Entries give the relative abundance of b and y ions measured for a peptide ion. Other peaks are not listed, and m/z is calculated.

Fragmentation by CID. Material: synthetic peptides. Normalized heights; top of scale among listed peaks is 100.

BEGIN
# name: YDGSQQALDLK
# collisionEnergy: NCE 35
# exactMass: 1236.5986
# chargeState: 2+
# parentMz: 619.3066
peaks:
m/z: 959.516; Int: 100 y9
m/z: 375.224; Int: 53 y3
m/z: 978.416; Int: 51 b9
m/z: 260.197; Int: 46 y2
m/z: 559.345; Int: 44 y5
m/z: 687.404; Int: 39 y6
m/z: 488.308; Int: 31 y4
m/z: 815.462; Int: 31 y7
m/z: 279.098; Int: 29 b2
m/z: 863.389; Int: 22 b8
m/z: 1074.543; Int: 20 y10
m/z: 1091.500; Int: 14 b10
m/z: 902.494; Int: 13 y8
m/z: 679.268; Int: 10 b6
m/z: 750.305; Int: 9 b7
m/z: 551.210; Int: 8 b5
m/z: 336.119; Int: 7 b3
m/z: 423.151; Int: 7 b4
m/z: 537.775; Int: 7 y10²⁺
m/z: 480.261; Int: 5 y9²⁺
m/z: 280.176; Int: 3 y5²⁺
m/z: 408.235; Int: 2 y7²⁺
END

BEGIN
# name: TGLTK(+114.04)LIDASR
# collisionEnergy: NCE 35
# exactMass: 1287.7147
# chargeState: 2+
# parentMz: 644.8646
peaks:
m/z: 448.215; Int: 100 y4
m/z: 674.383; Int: 91 y6
m/z: 561.299; Int: 74 y5
m/z: 509.288; Int: 70 y8²⁺
m/z: 841.514; Int: 65 b7
m/z: 333.188; Int: 51 y3
m/z: 615.346; Int: 46 b5
m/z: 565.830; Int: 45 y9²⁺
m/z: 728.430; Int: 45 b6
m/z: 916.521; Int: 38 y7
m/z: 956.541; Int: 37 b8
m/z: 1017.569; Int: 26 y8
m/z: 262.151; Int: 20 y2
m/z: 1027.578; Int: 15 b9
m/z: 458.764; Int: 14 y7²⁺
m/z: 1114.610; Int: 13 b10
m/z: 594.341; Int: 11 y10²⁺
m/z: 514.293; Int: 8 b9²⁺
m/z: 373.208; Int: 7 b4
m/z: 272.160; Int: 6 b3
m/z: 337.695; Int: 2 y6²⁺
m/z: 1130.653; Int: 2 y9
m/z: 421.261; Int: 1 b7²⁺
END

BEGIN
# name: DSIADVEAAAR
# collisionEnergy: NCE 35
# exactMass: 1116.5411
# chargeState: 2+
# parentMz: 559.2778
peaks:
m/z: 802.405; Int: 100 y8
m/z: 731.368; Int: 75 y7
m/z: 517.273; Int: 54 y5
m/z: 458.248; Int: 32 y9²⁺
m/z: 601.283; Int: 29 b6
m/z: 387.187; Int: 27 b4
m/z: 502.214; Int: 27 b5
m/z: 388.230; Int: 23 y4
m/z: 616.341; Int: 23 y6
m/z: 872.400; Int: 23 b9
m/z: 316.150; Int: 20 b3
m/z: 246.156; Int: 18 y2
m/z: 317.193; Int: 17 y3
m/z: 730.325; Int: 17 b7
m/z: 943.437; Int: 15 b10
m/z: 801.362; Int: 13 b8
m/z: 175.119; Int: 12 y1
m/z: 501.764; Int: 12 y10²⁺
m/z: 401.706; Int: 11 y8²⁺
m/z: 915.489; Int: 11 y9
m/z: 203.066; Int: 3 b2
m/z: 366.188; Int: 2 y7²⁺
END

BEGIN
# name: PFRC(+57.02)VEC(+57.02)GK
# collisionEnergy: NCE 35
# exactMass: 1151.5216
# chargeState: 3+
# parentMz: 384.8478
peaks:
m/z: 528.242; Int: 100 y8²⁺
m/z: 454.707; Int: 25 y7²⁺
m/z: 364.165; Int: 10 y3
m/z: 475.205; Int: 9 b7²⁺
m/z: 493.208; Int: 9 y4
m/z: 330.668; Int: 5 b5²⁺
m/z: 395.189; Int: 5 b6²⁺
m/z: 281.134; Int: 3 b4²⁺
m/z: 503.715; Int: 3 b8²⁺
m/z: 789.371; Int: 3 b6
m/z: 201.118; Int: 2 b3²⁺
m/z: 204.134; Int: 2 y2
m/z: 245.128; Int: 2 b2
m/z: 592.276; Int: 2 y5
m/z: 660.329; Int: 2 b5
m/z: 147.113; Int: 1 y1
m/z: 401.230; Int: 1 b3
m/z: 752.307; Int: 1 y6
END

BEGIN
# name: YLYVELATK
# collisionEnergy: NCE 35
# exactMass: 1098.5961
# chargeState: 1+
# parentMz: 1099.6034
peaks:
m/z: 781.413; Int: 100 b6
m/z: 852.450; Int: 98 b7
m/z: 432.282; Int: 84 y4
m/z: 668.329; Int: 81 b5
m/z: 823.456; Int: 80 y7
m/z: 561.324; Int: 68 y5
m/z: 660.393; Int: 51 y6
m/z: 953.498; Int: 50 b8
m/z: 440.218; Int: 37 b3
m/z: 539.286; Int: 30 b4
m/z: 319.198; Int: 10 y3
m/z: 936.540; Int: 10 y8
END

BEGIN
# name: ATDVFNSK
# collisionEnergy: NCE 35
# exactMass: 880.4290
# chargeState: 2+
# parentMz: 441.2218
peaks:
m/z: 709.352; Int: 100 y6
m/z: 495.256; Int: 46 y4
m/z: 173.092; Int: 22 b2
m/z: 387.187; Int: 20 b4
m/z: 594.325; Int: 19 y5
m/z: 288.119; Int: 9 b3
m/z: 405.703; Int: 7 y7²⁺
m/z: 348.188; Int: 6 y3
m/z: 355.179; Int: 4 y6²⁺
m/z: 534.256; Int: 4 b5
m/z: 234.145; Int: 2 y2
m/z: 810.399; Int: 2 y7
m/z: 648.299; Int: 1 b6
END